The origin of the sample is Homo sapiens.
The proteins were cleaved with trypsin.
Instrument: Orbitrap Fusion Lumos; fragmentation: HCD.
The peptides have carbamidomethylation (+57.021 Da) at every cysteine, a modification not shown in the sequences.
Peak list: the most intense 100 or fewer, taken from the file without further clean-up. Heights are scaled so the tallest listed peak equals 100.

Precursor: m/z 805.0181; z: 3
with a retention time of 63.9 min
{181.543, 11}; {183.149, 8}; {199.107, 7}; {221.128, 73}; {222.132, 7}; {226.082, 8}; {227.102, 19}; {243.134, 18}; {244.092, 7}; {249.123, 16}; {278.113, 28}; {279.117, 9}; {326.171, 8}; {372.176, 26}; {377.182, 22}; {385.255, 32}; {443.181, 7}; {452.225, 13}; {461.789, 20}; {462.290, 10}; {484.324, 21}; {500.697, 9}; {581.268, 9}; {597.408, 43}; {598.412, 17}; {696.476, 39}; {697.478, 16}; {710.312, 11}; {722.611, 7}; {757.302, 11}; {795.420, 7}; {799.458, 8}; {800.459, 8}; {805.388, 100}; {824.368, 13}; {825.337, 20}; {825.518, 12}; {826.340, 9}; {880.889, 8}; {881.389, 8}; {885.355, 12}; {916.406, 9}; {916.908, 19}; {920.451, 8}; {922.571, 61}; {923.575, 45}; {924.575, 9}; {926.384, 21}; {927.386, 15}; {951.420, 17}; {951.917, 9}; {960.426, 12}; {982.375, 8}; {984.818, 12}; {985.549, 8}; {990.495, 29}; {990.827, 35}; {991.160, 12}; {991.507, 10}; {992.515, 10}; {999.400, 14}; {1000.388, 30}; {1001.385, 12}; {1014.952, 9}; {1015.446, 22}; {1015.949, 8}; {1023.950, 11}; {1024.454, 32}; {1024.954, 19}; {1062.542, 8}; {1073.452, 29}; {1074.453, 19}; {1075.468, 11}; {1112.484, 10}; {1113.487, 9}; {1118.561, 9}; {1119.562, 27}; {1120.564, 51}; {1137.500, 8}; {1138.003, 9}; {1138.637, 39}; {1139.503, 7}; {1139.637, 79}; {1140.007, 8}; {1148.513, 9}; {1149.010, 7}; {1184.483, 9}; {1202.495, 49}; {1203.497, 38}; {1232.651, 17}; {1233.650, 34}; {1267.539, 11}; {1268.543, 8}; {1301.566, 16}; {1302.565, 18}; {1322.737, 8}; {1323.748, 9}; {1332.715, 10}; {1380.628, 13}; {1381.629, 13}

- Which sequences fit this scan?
  ENPSEEAQNLVEFTDEEGYGR
Chance of being right: 0.99

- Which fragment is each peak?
  b2-H2O (226.08); b2 (244.09); y4 (452.23); y5 (581.27); y6 (710.31); b7 (757.30); y7 (825.34); y7 M+1 (826.34); b8 (885.36); y8 (926.38); y8 M+1 (927.39); b9-NH3 (982.38); b9 (999.40); y9 (1073.45); y9 M+1 (1074.45); b10 (1112.48); b10 M+1 (1113.49); y10-H2O (1184.48); y10 (1202.50); y10 M+1 (1203.50); y11 (1301.57); y11 M+1 (1302.57)

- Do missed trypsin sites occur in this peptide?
  Zero.

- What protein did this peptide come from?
  Splicing factor 3A subunit 3 (SF3A3, Q12874), residues 118 to 138.

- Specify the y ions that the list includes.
  y4, y5, y6, y7, y8, y9, y10 and y11.